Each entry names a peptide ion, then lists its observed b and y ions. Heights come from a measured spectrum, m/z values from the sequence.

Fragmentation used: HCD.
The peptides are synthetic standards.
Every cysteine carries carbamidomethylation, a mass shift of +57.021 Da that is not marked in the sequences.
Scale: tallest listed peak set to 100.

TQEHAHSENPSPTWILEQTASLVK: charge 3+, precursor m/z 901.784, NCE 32
147.113	28	y1
230.114	23	b2
246.181	15	y2
446.297	21	y4
496.215	12	b4
517.334	17	y5
517.718	100	b9^2+
566.244	25	b10^2+
567.252	28	b5
609.760	36	b11^2+
618.382	29	y6
704.311	27	b6
708.811	10	b13^2+
746.441	24	y7
791.343	12	b7
801.850	16	b14^2+
875.483	54	y8
920.386	21	b8
979.456	11	b17^2+
988.567	78	y9
1034.429	81	b9
1101.651	45	y10
1218.513	23	b11
1287.731	32	y11
1485.831	30	y13

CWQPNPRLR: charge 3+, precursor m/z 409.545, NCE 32
175.119	72	y1
271.182	10	y4^2+
288.203	5	y2
328.204	6	y5^2+
347.117	7	b2
376.730	100	y6^2+
440.759	25	y7^2+
475.176	1	b3
533.799	18	y8^2+
541.357	6	y4
655.400	4	y5
752.453	8	y6

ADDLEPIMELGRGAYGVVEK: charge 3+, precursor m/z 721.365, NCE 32
147.113	10	y1
187.071	14	b2
276.155	12	y2
302.098	55	b3
375.224	10	y3
415.182	9	b4
518.283	1	y10^2+
531.314	3	y5
544.225	5	b5
574.825	1	y11^2+
639.346	4	y12^2+
694.377	3	y6
704.866	9	y13^2+
761.408	4	y14^2+
809.935	100	y15^2+
822.436	2	y8
874.456	22	y16^2+
930.998	6	y17^2+
988.512	5	y18^2+
1035.558	3	y10
1046.025	2	y19^2+
1148.642	2	y11
1277.685	2	y12
1408.725	2	y13

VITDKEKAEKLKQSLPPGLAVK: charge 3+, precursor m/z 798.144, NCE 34
147.113	21	y1
213.160	20	b2
246.181	10	y2
314.207	2	b3
317.218	8	y3
341.218	4	y7^2+
429.234	2	b4
430.302	2	y4
487.324	4	y5
557.329	2	b5
569.353	4	y11^2+
584.377	15	y6
628.366	10	b11^2+
681.429	100	y7
686.372	9	b6
689.943	2	y13^2+
692.414	6	b12^2+
756.443	5	b13^2+
794.513	7	y8
799.959	3	b14^2+
814.467	3	b7
854.030	6	y16^2+
856.501	10	b15^2+
881.545	16	y9
885.504	4	b8
918.551	9	y17^2+
982.065	4	b18^2+
982.599	9	y18^2+
1009.604	13	y10
1014.547	5	b9
1038.607	3	b19^2+
1040.112	5	y19^2+
1074.125	8	b20^2+
1090.636	14	y20^2+
1137.699	7	y11
1142.642	3	b10
1255.726	4	b11

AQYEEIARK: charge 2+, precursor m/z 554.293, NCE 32
147.113	4	y1
200.103	74	b2
244.171	1	y4^2+
303.214	4	y2
308.692	1	y5^2+
363.166	8	b3
373.214	1	y6^2+
374.251	11	y3
454.745	25	y7^2+
481.241	1	b8^2+
487.335	14	y4
492.209	2	b4
518.775	8	y8^2+
616.378	28	y5
621.251	2	b5
745.420	37	y6
908.484	100	y7
961.474	2	b8
1036.542	1	y8

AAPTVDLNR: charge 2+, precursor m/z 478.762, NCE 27
143.081	6	b2
175.119	2	y1
240.134	2	b3
359.198	1	y6^2+
402.246	2	y3
407.725	100	y7^2+
443.243	3	y8^2+
517.273	5	y4
616.341	10	y5
717.389	10	y6
814.442	10	y7

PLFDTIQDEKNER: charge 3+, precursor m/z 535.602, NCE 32
175.119	11	y1
211.144	35	b2
273.653	3	y4^2+
304.162	4	y2
338.175	6	y5^2+
358.213	4	b3
395.688	2	y6^2+
418.204	16	y3
459.717	11	y7^2+
473.239	10	b4
516.259	13	y8^2+
546.299	19	y4
566.783	32	y9^2+
574.287	11	b5
624.297	35	y10^2+
675.342	23	y5
687.371	3	b6
697.831	100	y11^2+
754.373	38	y12^2+
790.369	45	y6
815.430	1	b7
918.428	55	y7
930.457	2	b8
1031.512	13	y8
1132.559	7	y9
1247.586	7	y10
1394.655	1	y11

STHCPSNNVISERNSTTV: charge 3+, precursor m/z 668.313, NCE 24
110.071	2	imm. H
118.086	15	y1
219.134	33	y2
320.182	2	y3
326.146	3	b3
392.656	2	b7^2+
447.220	3	y8^2+
449.677	45	b8^2+
486.177	11	b4
499.211	79	b9^2+
503.762	11	y9^2+
555.753	16	b10^2+
599.269	2	b11^2+
677.358	6	y6
741.841	5	b13^2+
784.304	5	b7
798.863	5	b14^2+
806.400	10	y7
842.379	15	b15^2+
892.903	41	b16^2+
893.432	100	y8
898.347	30	b8
943.427	34	b17^2+
997.416	35	b9
1006.516	94	y9
1105.585	5	y10
1110.500	4	b10